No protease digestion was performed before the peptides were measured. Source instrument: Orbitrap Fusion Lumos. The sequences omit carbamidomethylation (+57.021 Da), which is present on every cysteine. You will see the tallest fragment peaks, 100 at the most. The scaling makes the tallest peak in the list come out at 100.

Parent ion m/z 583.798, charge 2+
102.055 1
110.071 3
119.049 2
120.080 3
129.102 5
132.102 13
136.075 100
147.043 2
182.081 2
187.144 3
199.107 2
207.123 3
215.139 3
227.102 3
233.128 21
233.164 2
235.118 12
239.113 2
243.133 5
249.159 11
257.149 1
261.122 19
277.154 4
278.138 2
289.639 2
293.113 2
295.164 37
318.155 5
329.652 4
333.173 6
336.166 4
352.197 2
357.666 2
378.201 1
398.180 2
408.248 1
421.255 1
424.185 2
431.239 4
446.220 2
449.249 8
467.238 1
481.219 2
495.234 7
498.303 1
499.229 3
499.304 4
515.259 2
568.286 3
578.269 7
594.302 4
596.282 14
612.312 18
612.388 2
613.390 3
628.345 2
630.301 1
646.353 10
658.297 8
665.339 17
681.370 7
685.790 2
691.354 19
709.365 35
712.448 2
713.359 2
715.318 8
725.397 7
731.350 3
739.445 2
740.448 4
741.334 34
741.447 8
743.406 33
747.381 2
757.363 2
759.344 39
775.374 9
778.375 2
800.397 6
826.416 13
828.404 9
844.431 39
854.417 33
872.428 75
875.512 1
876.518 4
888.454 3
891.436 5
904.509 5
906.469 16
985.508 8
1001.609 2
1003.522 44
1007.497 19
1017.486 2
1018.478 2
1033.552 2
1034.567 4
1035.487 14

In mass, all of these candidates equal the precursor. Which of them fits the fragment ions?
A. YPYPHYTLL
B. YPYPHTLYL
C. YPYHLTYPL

Option: B; peptide: YPYPHTLYL. How many b and y ions does each candidate match? 10 for A, 14 for B and 8 for C.

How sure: confident, 99%
Peak identities:
imm H: 110.071
y1: 132.102
imm Y: 136.075
int(TL-CO): 187.144
int(PH-CO): 207.123
int(TL): 215.139
a2: 233.128
int(PH): 235.118
int(HT): 239.113
b2: 261.122
y2-H2O: 277.154
y2: 295.164
int(PHT-H2O): 318.155
b5 2+: 329.652
int(PHT): 336.166
int(HTL): 352.197
int(TLY): 378.201
int(YPH): 398.180
y3: 408.248
b3: 424.185
int(PHTL): 449.249
int(PYPH): 495.234
int(YPHT): 499.229
int(HTLY): 515.259
int(PYPHT): 596.282
int(PHTLY): 612.312
y5-H2O: 628.345
a5: 630.301
y5: 646.353
b5: 658.297
int(PYPHTL): 709.365
y6-H2O: 725.397
a6: 731.350
b6-H2O: 741.334
y6: 743.406
b6: 759.344
a7: 844.431
b7-H2O: 854.417
b7: 872.428
y7-H2O: 888.454
y7: 906.469
y8-H2O: 985.508
y8: 1003.522
a8: 1007.497
b8-H2O: 1017.486
b8: 1035.487